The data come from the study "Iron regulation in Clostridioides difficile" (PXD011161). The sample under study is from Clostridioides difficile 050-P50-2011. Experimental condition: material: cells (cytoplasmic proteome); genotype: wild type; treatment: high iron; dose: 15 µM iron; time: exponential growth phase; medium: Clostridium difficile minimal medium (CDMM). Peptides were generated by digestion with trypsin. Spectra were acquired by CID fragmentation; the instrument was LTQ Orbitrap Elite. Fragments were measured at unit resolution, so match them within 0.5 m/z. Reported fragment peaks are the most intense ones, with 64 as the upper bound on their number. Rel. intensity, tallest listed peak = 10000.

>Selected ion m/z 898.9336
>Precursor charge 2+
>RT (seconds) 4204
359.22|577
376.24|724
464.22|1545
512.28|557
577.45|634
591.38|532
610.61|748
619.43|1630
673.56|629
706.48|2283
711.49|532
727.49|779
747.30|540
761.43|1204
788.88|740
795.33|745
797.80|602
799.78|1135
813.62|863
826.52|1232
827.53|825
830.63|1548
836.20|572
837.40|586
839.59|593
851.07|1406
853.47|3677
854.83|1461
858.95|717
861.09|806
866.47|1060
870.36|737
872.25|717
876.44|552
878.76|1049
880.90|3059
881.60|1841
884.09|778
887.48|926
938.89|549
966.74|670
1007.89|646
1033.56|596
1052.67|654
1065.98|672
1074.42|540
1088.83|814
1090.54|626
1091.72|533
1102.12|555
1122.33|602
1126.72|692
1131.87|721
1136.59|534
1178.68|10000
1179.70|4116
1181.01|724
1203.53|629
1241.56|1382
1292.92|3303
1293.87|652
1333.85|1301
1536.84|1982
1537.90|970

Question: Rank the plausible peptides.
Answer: FIDENPDLFEITESK (confidence 0.99)

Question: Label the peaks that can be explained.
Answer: 464.22 is y4 | 577.45 is y5 | 706.48 is y6 | 853.47 is y7 | 966.74 is y8 | 1178.68 is y10 | 1292.92 is y11 | 711.49 is y12^2 | 1536.84 is y13 | 376.24 is b3 | 619.43 is b5 | 1333.85 is b11 | 813.62 is b7-18 | 1203.53 is b10-17 | 591.38 is a5 | 1179.70 is y10 iso1 | 1293.87 is y11 iso1 | 1537.90 is y13 iso1

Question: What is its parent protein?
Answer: Pyruvate carboxylase (pycA, A0AAX3H520), residues 451 to 465; number of other genes with the same peptide: 1.

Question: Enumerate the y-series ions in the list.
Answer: y4, y5, y6, y7, y8, y10, y11, y12 and y13.

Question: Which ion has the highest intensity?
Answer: The m/z 1178.68 peak is y10, meaning the last 10 residues (PDLFEITESK), charge 1+.